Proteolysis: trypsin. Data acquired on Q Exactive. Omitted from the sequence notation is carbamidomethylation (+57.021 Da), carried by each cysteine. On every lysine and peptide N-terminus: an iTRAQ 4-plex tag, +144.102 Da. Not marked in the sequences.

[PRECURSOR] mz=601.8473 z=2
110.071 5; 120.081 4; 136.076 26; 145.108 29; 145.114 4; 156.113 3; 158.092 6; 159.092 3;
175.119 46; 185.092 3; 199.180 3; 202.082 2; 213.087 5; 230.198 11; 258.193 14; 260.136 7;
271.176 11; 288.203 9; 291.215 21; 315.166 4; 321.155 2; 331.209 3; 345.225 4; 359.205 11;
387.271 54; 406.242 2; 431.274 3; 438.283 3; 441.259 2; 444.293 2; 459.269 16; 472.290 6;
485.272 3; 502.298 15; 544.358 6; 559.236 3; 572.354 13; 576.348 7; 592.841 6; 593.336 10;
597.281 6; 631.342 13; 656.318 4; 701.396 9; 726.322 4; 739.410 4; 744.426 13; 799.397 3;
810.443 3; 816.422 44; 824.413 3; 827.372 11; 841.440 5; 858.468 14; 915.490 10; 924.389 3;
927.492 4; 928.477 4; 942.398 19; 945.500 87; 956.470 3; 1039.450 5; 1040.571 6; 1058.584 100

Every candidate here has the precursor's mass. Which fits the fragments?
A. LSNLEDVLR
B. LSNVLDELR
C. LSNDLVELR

A, namely LSNLEDVLR.

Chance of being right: 0.99
Peaks accounted for:
ion	m/z
whole tag	145.108
y1-NH3+	158.092
y1+	175.119
internal SN	202.082
a1+	230.198
b1+	258.193
y2-NH3+	271.176
y2+	288.203
internal SNL	315.166
b2+	345.225
y3+	387.271
a3+	431.274
b3-H2O+	441.259
b3+	459.269
y4-NH3+	485.272
y4+	502.298
a4+	544.358
b4+	572.354
precursor-H2O++	592.841
precursor-NH3++	593.336
y5+	631.342
b5+	701.396
y6+	744.426
b6-NH3+	799.397
b6+	816.422
y7-NH3+	841.440
y7+	858.468
b7+	915.490
y8-H2O+	927.492
y8-NH3+	928.477
y8+	945.500